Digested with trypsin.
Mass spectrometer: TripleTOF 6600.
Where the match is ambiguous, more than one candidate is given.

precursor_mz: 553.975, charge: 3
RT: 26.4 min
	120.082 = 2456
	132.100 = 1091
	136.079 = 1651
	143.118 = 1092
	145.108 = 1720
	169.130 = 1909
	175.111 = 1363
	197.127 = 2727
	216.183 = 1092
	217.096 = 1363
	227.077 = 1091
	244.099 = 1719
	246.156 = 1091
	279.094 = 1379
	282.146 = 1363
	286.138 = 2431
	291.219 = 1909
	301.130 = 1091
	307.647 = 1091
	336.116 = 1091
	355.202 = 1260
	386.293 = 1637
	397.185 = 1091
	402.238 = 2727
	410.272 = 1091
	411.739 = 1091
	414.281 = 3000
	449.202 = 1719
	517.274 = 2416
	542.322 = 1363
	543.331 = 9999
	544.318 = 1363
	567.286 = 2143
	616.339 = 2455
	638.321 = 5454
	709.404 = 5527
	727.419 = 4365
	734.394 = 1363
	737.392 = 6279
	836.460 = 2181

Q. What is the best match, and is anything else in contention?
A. (itraq4)-VGIEPSPVVAAFSSR - confident

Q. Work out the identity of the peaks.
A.
567.286	y(5)
638.321	y(6)
737.392	y(7)
836.460	y(8)
414.281	b(3)
543.331	b(4)
727.419	b(6)
709.404	b(6)-H2O
216.183	a(1)
386.293	a(3)
169.130	int. PV-CO
197.127	int. PV
282.146	int. PSP
120.082	imm. F
145.108	whole tag